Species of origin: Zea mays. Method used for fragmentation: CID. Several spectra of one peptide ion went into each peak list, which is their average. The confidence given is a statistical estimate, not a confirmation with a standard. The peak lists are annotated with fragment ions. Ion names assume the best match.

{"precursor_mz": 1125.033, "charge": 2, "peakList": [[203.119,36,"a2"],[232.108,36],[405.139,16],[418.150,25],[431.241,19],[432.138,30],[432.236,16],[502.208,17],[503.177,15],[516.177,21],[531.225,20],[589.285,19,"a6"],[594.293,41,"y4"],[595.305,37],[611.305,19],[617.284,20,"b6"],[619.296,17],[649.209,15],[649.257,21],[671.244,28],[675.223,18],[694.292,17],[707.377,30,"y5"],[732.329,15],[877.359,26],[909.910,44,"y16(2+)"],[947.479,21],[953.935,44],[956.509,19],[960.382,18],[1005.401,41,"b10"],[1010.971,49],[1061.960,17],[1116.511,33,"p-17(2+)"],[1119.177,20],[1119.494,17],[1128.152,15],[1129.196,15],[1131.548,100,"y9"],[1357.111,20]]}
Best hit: MVISGEGSDEIFGGYLYFHK - 90%
PTMs: none; Intensity explained: 35%; Cleavages seen: 6 of 19; Source protein: Asparagine synthetase [glutamine-hydrolyzing] (ASN1, P49094); Location: 338-357